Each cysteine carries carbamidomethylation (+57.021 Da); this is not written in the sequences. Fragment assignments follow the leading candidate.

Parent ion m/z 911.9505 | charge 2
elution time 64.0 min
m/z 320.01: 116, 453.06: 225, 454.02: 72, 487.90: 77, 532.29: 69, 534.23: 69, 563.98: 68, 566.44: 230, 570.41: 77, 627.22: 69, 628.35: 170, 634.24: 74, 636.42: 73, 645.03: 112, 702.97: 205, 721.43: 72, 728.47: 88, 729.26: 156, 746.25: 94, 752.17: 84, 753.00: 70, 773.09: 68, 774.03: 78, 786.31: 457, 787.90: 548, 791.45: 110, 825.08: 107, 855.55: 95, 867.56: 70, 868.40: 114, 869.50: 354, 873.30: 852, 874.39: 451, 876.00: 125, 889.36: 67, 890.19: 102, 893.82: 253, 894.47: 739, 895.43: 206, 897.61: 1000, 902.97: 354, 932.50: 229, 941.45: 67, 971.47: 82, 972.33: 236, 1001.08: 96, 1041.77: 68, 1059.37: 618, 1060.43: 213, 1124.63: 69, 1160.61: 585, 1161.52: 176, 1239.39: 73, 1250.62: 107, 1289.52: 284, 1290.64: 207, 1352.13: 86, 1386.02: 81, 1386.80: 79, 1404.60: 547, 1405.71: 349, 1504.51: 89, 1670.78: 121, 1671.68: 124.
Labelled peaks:
- 453.06: y3 +YHK(+6.02)
- 566.44: y4 +I
- 729.26: y5 +Y
- 786.31: y6 +G
- 873.30: y7 +S
- 972.33: y8 +V
- 1059.37: y9 +S
- 1160.61: y10 +T
- 1289.52: y11 +E
- 1404.60: y12 +D
- 702.97: y12++
- 752.17: y13++ +V
- 787.90: y14++ +A
- 320.01: b3 +TFA
- 534.23: b5 +VD
- 1670.78: b15
- 636.42: y11-H2O++
- 746.25: b7-H2O
- 932.50: b9-H2O
- 1239.39: b12-H2O
- 645.03: b6-H2O or y11++
- 902.97: parent-H2O++
- 454.02: y3 13C
- 874.39: y7 13C
- 1060.43: y9 13C
- 1161.52: y10 13C
- 1290.64: y11 13C
- 1405.71: y12 13C
- 1671.68: b15 13C
Best candidate: TFAVDETSVSGYIYHK(+6.02)
Match probability: 99%
Mods: a heavy SILAC label on K16
Chemical formula: C77[13C]6H121N19O27
Error: -0.9 ppm
Cleavages seen: 13 of 15
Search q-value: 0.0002
Protein match: Regulator of nonsense transcripts 1 (Upf1, Q9EPU0)
Location: 435-450
Species: Mus musculus
Order taken from the database: T1-F2, Y14-H15

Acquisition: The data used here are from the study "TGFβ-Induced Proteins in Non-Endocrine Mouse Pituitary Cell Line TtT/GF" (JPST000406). Origin (species): Mus musculus. The sample: strain: TtT/GF; material: cultured cells; silac mix: vehicle (light) and TGFβ (heavy); fraction: fraction 9. Enzyme used for proteolysis: trypsin. Which instrument? LTQ Orbitrap. Fragment m/z values are accurate only to about 0.5.